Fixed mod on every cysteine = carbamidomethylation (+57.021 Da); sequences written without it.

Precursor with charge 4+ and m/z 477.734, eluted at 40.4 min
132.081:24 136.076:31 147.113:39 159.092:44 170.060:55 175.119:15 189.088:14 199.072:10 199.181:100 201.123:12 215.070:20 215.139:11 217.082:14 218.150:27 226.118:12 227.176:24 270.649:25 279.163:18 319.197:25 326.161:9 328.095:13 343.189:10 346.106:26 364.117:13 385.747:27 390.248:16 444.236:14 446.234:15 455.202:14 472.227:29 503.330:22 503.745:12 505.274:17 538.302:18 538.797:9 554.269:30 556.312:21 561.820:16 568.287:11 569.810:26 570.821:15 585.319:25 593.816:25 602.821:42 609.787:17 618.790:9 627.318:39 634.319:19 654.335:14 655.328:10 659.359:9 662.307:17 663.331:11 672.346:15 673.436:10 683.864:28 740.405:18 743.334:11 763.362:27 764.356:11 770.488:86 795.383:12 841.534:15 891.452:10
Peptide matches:
1. WRELSETDKEEWTAK (0.99)
Modifications: none | Explained intensity: 33% | Backbone bonds with an ion: 13 of 14 | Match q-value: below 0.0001 | From protein: High mobility group protein (HMG, D8LKV0) | Protein positions: 93-107 | Measured neutral mass: 1906.907 Da
Fragment assignments:
ion	m/z
y1	147.113
y2	218.150
y3	319.197
y4	505.274
y5	634.319
y6	763.362
y7	891.452
y7^2	446.234
y8^2	503.745
y9^2	554.269
y10^2	618.790
y11^2	662.307
b2	343.189
b3	472.227
b4	585.319
b5	672.346
y2-17	201.123
y10-18^2	609.787
b2-17	326.161
b3-17	455.202
b4-17	568.287
b5-18	654.335
a3	444.236
Imm-W	159.092
Likely co-fragmented peptide: LIESM(ox)APGIISRK (3+), giving b2 227.176, y3 390.248, y4 503.330, y6 673.436, y7 770.488

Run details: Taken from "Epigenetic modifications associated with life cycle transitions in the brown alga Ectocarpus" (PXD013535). The specimen is from Ectocarpus siliculosus. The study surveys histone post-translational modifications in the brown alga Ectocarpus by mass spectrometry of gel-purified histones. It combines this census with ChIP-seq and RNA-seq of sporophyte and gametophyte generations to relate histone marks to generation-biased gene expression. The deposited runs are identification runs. Sample conditions: strain: Ec32; material: histones from isolated nuclei; extract: acid-extracted histones, SDS-PAGE gel band, protease digest. Digestion: trypsin. The peptide ions were fragmented by HCD; the mass spectrometer was Q Exactive HF-X.